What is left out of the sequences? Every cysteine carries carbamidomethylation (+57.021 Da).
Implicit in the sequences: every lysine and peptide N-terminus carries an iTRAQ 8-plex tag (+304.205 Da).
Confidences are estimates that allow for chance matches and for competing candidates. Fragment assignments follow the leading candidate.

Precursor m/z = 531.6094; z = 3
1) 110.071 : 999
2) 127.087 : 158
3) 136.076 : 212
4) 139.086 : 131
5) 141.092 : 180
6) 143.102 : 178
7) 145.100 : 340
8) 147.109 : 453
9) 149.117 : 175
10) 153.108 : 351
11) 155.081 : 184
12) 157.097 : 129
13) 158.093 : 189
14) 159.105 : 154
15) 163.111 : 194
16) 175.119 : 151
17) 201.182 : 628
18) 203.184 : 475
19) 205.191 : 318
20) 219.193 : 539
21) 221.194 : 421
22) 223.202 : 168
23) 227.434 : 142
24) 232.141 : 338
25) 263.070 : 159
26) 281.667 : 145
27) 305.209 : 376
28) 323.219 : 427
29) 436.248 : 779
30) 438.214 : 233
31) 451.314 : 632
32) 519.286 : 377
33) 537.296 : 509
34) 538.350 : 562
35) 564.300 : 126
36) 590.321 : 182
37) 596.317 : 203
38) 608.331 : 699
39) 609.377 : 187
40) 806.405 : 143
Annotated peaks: 436.248 [b1]; 608.331 [b3]; 451.314 [y1]; 538.350 [y2]; 537.296 [b2]; 519.286 [b2-18]; 305.209 [tag ion]; 609.377 [y3]; 590.321 [b3-18]
Best candidate: MTAM(ox)DNASK
Conf.: 99%
Formula: C51[13C]14H113N17[15N]2O22S2
Error: -6.0 ppm
Bond coverage: 6 of 8
Neutral mass: 1591.806 Da
Order not fixed by the main ion series: M4-N6

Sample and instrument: Sample from Capra hircus. The study compares ovarian protein abundance between prepubertal and pubertal goats of an indigenous breed to find proteins linked to puberty onset. Left ovaries from three prepubertal and three pubertal goats were labelled with iTRAQ, pooled and analysed together by LC-MS/MS. Conditions of this sample: strain: Anhui white goat; material: ovary; itraq mix: prepubertal and pubertal ovaries. Digestion: trypsin. The mass spectrometer used for acquisition was Q Exactive HF.